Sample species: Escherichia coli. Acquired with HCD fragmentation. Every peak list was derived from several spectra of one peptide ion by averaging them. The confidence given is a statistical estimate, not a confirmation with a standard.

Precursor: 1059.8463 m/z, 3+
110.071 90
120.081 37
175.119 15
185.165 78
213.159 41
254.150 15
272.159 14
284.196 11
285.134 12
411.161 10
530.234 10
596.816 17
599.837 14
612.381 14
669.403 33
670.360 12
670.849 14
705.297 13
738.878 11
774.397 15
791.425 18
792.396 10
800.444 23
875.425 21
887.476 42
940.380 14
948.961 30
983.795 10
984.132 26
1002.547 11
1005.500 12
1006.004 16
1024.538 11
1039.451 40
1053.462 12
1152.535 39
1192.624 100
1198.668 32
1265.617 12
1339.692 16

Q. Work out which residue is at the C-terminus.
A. Residue: arginine (R).

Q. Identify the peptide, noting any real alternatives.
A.
#1 VLAEM(ox)GHGDEIIFSDAHFPAHSMGPQVIR	0.95

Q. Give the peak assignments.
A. 110.071 [immonium H], 120.081 [immonium F], 175.119 [y1], 185.165 [a2], 213.159 [b2], 284.196 [b3], 285.134 [int(HF)], 411.161 [int(SDAH)], 596.816 [y11²⁺], 612.381 [y5], 669.403 [y6], 738.878 [y13²⁺], 774.397 [y14²⁺], 800.444 [y7], 875.425 [y16²⁺], 887.476 [y8], 948.961 [y17²⁺], 1005.500 [y18²⁺], 1006.004 [y18²⁺ iso1], 1024.538 [y9], 1192.624 [y11], 1339.692 [y12]